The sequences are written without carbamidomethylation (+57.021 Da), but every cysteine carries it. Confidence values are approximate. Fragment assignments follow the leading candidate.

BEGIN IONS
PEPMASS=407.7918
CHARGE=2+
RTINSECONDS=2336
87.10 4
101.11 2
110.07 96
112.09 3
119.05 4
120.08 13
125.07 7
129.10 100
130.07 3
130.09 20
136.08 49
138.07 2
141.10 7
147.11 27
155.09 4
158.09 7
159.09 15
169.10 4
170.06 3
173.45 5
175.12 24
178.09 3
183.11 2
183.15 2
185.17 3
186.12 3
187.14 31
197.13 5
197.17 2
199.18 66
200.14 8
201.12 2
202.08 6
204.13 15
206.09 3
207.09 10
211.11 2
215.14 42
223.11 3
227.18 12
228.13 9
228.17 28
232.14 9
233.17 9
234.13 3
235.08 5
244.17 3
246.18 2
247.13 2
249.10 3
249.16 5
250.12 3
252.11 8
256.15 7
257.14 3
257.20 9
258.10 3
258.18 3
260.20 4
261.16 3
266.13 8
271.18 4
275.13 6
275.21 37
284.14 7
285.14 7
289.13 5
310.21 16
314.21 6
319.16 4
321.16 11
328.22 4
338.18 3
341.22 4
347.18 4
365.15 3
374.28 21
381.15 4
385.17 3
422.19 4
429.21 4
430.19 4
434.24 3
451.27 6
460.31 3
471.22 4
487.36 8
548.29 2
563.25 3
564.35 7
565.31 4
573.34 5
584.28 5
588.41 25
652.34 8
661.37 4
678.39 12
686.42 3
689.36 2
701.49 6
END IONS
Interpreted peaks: [(147.11, "y1"), (275.21, "y2"), (374.28, "y3"), (487.36, "y4"), (588.41, "y5"), (701.49, "y6"), (227.18, "b2"), (328.22, "b3"), (129.10, "y1-H2O"), (130.09, "y1-NH3"), (257.20, "y2-H2O"), (258.18, "y2-NH3"), (310.21, "b3-H2O"), (199.18, "a2"), (314.21, "internal TIV"), (101.11, "imm. K")]
First choice: IITIVKK
ID confidence: weak, 50%
Other candidates: ILTLVKK, weak, 50%
Mass alone cannot separate the I and L versions.

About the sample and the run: This one is from Fusobacterium nucleatum subsp. nucleatum ATCC 23726. Recorded for this sample: strain: ATCC 23726; material: cells; genome: NZ_CP028109.1. For digestion, trypsin was used. Instrument = Orbitrap Fusion; fragmentation = HCD.